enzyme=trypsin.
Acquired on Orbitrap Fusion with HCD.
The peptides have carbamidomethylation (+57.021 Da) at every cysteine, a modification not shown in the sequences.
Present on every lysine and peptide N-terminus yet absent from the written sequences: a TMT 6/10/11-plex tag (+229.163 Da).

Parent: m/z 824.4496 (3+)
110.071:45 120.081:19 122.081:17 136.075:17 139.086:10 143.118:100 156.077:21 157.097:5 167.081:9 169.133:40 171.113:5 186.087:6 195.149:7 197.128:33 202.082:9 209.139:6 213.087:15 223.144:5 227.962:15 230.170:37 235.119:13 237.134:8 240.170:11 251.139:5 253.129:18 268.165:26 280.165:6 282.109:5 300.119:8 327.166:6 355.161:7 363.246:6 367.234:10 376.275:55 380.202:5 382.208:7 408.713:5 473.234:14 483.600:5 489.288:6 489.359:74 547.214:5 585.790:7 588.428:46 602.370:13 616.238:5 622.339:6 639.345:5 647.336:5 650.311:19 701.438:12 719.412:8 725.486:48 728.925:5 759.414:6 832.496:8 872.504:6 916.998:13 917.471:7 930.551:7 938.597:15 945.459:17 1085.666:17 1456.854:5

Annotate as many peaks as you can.
y(1) +K (376.275), y(4) +VED (719.412), y(5) +L (832.496), b(3) +YTQ (622.339), b(4)(2+) +H (380.202), b(5)(2+) +G (408.713), b(6) +E (945.459), b(6)(2+) (473.234), b(8)(2+) +PQ (585.790), b(9)(2+) +E (650.311), a(6) (917.471), internal EPQ (355.161), immonium H (110.071), immonium Y (136.075), cleaved tag (230.170)

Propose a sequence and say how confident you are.
YTQHGEPQEVLQLVEDK
Est. probability: 0.90
Not ruled out: none close

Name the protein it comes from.
Enoyl-[acyl-carrier-protein] reductase, mitochondrial (Mecr, Q9V6U9), residues 28 to 44; the same sequence is also encoded elsewhere (other genes: 1).

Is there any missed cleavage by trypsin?
It has none.